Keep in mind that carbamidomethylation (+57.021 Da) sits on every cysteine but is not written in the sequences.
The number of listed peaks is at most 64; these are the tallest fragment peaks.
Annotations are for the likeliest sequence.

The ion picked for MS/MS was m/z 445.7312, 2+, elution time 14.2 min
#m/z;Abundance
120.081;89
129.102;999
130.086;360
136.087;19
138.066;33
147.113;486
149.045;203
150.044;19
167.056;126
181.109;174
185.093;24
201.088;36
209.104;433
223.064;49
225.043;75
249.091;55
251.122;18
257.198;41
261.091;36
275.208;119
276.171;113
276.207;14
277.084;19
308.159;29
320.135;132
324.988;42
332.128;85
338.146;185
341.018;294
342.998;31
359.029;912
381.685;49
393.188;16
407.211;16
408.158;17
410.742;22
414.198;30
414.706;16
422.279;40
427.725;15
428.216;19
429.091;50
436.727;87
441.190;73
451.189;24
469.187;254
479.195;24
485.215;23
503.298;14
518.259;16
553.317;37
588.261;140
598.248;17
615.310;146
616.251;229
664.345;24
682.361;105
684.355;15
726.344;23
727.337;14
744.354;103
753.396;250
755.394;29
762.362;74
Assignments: y1 +K = 147.113; y2 +K = 275.208; y3 +F = 422.279; y4 +M = 553.317; y5 +E = 682.361; y6 +A = 753.396; b2 +HA = 209.104; b3 +E = 338.146; b4 +M = 469.187; b5 +F = 616.251; b6 +K = 744.354; y1-H2O = 129.102; y1-NH3 = 130.086; y2-H2O = 257.198; y5-H2O = 664.345; b3-H2O = 320.135; b5-H2O = 598.248; b6-H2O = 726.344; a2 = 181.109; a4 = 441.190; a5 = 588.261; precursor-H2O²⁺ = 436.727; internal AE = 201.088; internal EM = 261.091; internal FK = 276.171; internal AEM = 332.128; internal MFK = 407.211; internal EMF = 408.158; internal AEMF = 479.195; immonium F = 120.081
Suggested sequence: HAEMFKK (confident, 99%)
Mods: none
Formula: C40H63N11O10S
Monoisotopic mass: 889.4480 Da
Matched intensity: 65%
Backbone bonds with an ion: 6 of 6
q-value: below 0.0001
Protein match: EGF-like domain-containing protein (LOC127374539, A0A8C4H5Z3)
Species: Dicentrarchus labrax
Residues whose order the peaks leave open: none

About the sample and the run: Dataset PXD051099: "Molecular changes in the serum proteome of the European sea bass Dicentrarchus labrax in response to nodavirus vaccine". Origin (species): Dicentrarchus labrax. Experimental condition: material: blood serum. Protease: trypsin. Instrument | Orbitrap Exploris 480.